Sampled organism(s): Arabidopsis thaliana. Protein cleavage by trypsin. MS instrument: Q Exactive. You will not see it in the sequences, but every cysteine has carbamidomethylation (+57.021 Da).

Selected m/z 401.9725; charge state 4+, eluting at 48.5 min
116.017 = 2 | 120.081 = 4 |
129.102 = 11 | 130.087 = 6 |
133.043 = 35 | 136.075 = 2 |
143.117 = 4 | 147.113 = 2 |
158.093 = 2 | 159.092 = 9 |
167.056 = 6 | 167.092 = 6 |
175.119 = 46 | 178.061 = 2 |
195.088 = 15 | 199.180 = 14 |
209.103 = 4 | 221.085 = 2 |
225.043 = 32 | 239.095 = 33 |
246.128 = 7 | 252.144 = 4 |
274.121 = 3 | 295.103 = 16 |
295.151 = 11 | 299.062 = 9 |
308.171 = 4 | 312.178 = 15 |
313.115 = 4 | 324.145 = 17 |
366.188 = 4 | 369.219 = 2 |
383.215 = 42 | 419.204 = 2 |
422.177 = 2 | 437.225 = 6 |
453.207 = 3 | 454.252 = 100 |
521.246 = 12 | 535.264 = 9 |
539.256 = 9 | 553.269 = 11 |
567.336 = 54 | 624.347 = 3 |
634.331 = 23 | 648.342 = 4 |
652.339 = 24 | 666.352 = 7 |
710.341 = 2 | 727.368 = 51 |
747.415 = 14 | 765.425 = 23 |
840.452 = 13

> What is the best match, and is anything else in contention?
{"LLGHTGSVLCLAAHR": "99%"}

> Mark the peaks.
133.043 (imm(C(cam))), 158.093 (y1-NH3+), 167.092 (GH-CO internal), 175.119 (y1+), 195.088 (GH internal), 199.180 (a2+), 209.103 (AH internal), 246.128 (LC-CO internal), 274.121 (LC internal), 295.151 (y2-NH3+), 308.171 (LGH internal), 312.178 (y2+), 366.188 (y3-NH3+), 383.215 (y3+), 437.225 (y4-NH3+), 454.252 (y4+), 567.336 (y5+), 648.342 (b7-H2O+), 652.339 (y12-H2O++), 666.352 (b7+), 710.341 (y6-NH3+), 727.368 (y6+), 747.415 (b8-H2O+), 765.425 (b8+), 840.452 (y7+)

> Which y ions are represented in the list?
y1, y2, y3, y4, y5, y6 and y7.

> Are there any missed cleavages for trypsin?
No missed sites.